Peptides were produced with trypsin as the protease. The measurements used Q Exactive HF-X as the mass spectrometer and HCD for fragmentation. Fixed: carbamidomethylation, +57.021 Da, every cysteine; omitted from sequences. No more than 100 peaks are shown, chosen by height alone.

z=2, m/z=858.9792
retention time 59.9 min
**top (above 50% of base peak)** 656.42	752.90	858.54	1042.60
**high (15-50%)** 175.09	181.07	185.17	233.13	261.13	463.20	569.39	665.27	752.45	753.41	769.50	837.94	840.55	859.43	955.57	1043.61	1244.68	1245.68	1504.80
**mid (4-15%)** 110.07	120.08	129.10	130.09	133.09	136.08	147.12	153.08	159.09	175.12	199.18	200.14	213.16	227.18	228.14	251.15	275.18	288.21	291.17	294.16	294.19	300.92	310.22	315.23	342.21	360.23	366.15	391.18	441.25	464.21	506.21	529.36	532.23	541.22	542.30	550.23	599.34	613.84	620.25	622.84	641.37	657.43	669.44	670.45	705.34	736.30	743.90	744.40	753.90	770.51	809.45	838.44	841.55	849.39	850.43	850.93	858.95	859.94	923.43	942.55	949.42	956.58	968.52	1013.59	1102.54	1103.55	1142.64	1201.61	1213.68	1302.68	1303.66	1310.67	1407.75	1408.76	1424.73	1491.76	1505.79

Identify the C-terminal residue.
Arginine [R].

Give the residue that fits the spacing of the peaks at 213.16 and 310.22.
The spacing of 97.06 matches proline (P), whose residue mass is 97.05.

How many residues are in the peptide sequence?
Residue count: 15.

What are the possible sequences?
VLPYW[Oxidation]SDAISPALLR - fairly confident

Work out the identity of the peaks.
752.90 (y13++) | 1042.60 (y10) | 656.42 (y6) | 463.20 (int PYW[Oxidation]) | 753.41 (y13++ iso1) | 1244.68 (y11) | 840.55 (y8) | 769.50 (y7) | 955.57 (y9) | 569.39 (y5) | 1043.61 (y10 iso1) | 185.17 (a2) | 665.27 (int PYW[Oxidation]SD) | 1245.68 (y11 iso1) | 1504.80 (y13) | 175.12 (y1) | 213.16 (b2) | 136.08 (immonium Y) | 657.43 (y6 iso1) | 1407.75 (y12) | 622.84 (y11++) | 159.09 (immonium W) | 613.84 (y11-H2O++) | 550.23 (int PYW[Oxidation]S) | 956.58 (y9 iso1) | 809.45 (y14++) | 841.55 (y8 iso1) | 310.22 (b3) | 288.21 (y2) | 743.90 (y13-H2O++) | 1408.76 (y12 iso1) | 770.51 (y7 iso1) | 464.21 (int PYW[Oxidation] iso1) | 744.40 (y13-H2O++ iso1) | 753.90 (y13++ iso2)

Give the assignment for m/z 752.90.
The ion y13++ accounts for m/z 752.90: the last 13 residues (PYWSDAISPALLR), charge 2+.

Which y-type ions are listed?
y1, y2, y5, y6, y7, y8, y9, y10, y11, y12, y13 and y14.

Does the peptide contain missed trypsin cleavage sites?
None were missed.

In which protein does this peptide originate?
2,3-bisphosphoglycerate-dependent phosphoglycerate mutase (gpmA, A0A1D2LKI9, Brochothrix thermosphacta), residues 158 to 172.